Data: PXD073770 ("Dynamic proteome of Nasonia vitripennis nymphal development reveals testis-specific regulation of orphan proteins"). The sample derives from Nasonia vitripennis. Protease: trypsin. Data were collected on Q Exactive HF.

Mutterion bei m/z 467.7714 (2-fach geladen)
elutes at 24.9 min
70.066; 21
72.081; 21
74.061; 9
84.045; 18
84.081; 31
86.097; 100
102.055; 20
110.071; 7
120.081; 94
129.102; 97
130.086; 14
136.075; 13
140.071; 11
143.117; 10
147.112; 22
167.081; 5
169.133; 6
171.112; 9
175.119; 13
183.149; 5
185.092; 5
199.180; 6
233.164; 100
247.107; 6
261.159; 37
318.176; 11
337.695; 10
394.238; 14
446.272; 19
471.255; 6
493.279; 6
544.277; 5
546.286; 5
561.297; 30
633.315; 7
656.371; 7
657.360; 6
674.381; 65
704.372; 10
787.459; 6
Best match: FLIDKNGK, 0.99
PTMs: none | Formula: C43H71N11O12 | Error: -0.1 ppm | Matched intensity: 75% | Bond coverage: 6 of 7 | Observed mass: 933.528 Da | Stretches of unproven order: N6-G7
Peak identities: {"a2": 233.164, "Imm-L/I": 86.097, "y1-H2O": 129.102, "Imm-F": 120.081, "y6": 674.381, "b2": 261.159, "Imm-K-NH3": 84.081, "y5": 561.297, "y1": 147.112, "y4": 446.272, "y1-NH3": 130.086, "y7++": 394.238, "y3": 318.176, "y6++": 337.695, "y6-H2O": 656.371, "y6-NH3": 657.360, "b4-H2O": 471.255, "y7": 787.459}